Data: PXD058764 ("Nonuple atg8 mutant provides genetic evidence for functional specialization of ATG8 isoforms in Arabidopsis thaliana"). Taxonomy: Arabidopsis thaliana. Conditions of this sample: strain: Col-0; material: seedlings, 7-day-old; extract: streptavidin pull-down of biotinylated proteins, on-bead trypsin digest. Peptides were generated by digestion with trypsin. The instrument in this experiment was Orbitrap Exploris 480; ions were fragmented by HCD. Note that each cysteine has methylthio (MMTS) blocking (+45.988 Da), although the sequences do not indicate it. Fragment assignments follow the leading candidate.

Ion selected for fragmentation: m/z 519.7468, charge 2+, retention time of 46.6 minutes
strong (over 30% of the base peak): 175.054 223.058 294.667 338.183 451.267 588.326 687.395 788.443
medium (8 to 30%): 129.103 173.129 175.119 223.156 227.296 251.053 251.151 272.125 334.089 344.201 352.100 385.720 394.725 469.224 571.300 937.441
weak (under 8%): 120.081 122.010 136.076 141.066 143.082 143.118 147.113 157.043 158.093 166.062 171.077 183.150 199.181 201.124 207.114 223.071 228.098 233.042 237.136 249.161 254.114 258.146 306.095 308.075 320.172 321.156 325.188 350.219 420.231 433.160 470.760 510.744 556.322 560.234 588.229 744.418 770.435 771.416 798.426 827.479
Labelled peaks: 175.119 = y1, 338.183 = y2, 451.267 = y3, 588.326 = y4, 294.667 = y4++, 687.395 = y5, 344.201 = y5++, 788.443 = y6, 394.725 = y6++, 937.441 = y7, 469.224 = y7++, 251.053 = b2, 352.100 = b3, 588.229 = b5, 158.093 = y1-NH3, 320.172 = y2-H2O, 321.156 = y2-NH3, 571.300 = y4-NH3, 770.435 = y6-H2O, 771.416 = y6-NH3, 385.720 = y6-H2O++, 233.042 = b2-H2O, 334.089 = b3-H2O, 433.160 = b4-H2O, 223.058 = a2, 560.234 = a5, 510.744 = p-H2O++, 173.129 = internal TV-CO, 201.124 = internal TV, 223.156 = internal HI-CO, 237.136 = internal VH, 251.151 = internal HI, 350.219 = internal VHI, 136.076 = immonium Y
Shortlist:
#1 TCTVHIYR 0.99
Precursor error: +0.4 ppm
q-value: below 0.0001
Precursor neutral mass: 1037.479 Da
Residues the ladder does not order: none